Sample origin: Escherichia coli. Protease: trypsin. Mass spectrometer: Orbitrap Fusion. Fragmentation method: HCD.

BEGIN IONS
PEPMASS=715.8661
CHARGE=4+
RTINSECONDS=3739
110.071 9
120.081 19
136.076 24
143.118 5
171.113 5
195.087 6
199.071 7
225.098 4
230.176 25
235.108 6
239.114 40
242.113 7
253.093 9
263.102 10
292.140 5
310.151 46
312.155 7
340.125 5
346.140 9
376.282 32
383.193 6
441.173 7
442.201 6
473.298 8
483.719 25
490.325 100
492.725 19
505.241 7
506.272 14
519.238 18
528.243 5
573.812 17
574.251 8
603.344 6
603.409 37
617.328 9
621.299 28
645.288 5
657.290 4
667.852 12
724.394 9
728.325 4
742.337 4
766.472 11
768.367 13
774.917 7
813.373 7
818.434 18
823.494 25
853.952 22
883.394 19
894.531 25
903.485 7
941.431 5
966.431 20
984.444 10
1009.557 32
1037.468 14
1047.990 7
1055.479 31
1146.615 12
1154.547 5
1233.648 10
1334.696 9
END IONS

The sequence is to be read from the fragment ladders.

Precursor m/z = 715.8661, charge = 4+, neutral mass = 2859.435 Da.

y series, read from the C-terminus, starting from water plus a proton (19.018):
y1 376.282: +357.264 = K(+229.16)
y2 490.325: +114.043 = N
y3 603.409: +113.084 = L/I
y4 766.472: +163.063 = Y
y5 823.494: +57.022 = G
y6 894.531: +71.037 = A
y7 1009.557: +115.026 = D
y8 1146.615: +137.058 = H
y9 1233.648: +87.033 = S
y10 1334.696: +101.048 = T
Final y -> MH+: 1525.75 = residues not identified by this step

b series, N-terminal end first, starting from the mass of a proton (1.007):
b2 239.114: +238.107 = a gap that could be H + T
b3 310.151: +71.037 = A
b5 506.272: +196.121 = a gap that could be P + V
b6 621.299: +115.027 = D
b7 768.367: +147.068 = F
b8 883.394: +115.027 = D
b9 984.444: +101.050 = T
b10 1055.479: +71.035 = A
b11 1154.547: +99.068 = V

The complement of y 1334.696 lies 372.21 from b 1154.547: residues not identified by this step

Combined: [238.107]A[196.121]DFDTAV[372.21]TSHDAGYLNK(+229.16). These steps give only the mass of each gap. L stands for leucine or isoleucine, which have the same mass.

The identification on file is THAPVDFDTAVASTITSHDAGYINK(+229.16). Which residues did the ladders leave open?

238.107: TH, 238.107 by calculation
196.121: PV, 196.121 by calculation
372.21: ASTI, 372.201 by calculation
Its calculated mass is 2859.424 Da, and the precursor gives 2859.435.

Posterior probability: 0.99
Annotated peaks: y_1 at 376.282 | y_2 at 490.325 | y_3 at 603.409 | y_4 at 766.472 | y_5 at 823.494 | y_6 at 894.531 | y_7 at 1009.557 | y_8 at 1146.615 | y_8++ at 573.812 | y_9 at 1233.648 | y_9++ at 617.328 | y_10 at 1334.696 | y_10++ at 667.852 | y_11++ at 724.394 | y_12++ at 774.917 | y_13++ at 818.434 | y_14++ at 853.952 | y_15++ at 903.485 | b_2 at 239.114 | b_3 at 310.151 | b_5 at 506.272 | b_6 at 621.299 | b_7 at 768.367 | b_8 at 883.394 | b_8++ at 442.201 | b_9 at 984.444 | b_9++ at 492.725 | b_10 at 1055.479 | b_10++ at 528.243 | b_11 at 1154.547 | b_21++ at 1047.990 | y_2-NH3 at 473.298 | b_3-H2O at 292.140 | b_9-H2O at 966.431 | b_9-H2O++ at 483.719 | b_10-H2O at 1037.468 | b_10-H2O++ at 519.238 | int. AV-CO at 143.118 | int. AV at 171.113 | int. SH at 225.098 | int. DF-CO at 235.108 | int. HD at 253.093 | int. DF at 263.102 | int. PVD at 312.155 | int. SHD at 340.125 | int. APVD at 383.193 | int. TSHD at 441.173 | int. PVDFD at 574.251 | H immonium at 110.071 | F immonium at 120.081 | Y immonium at 136.076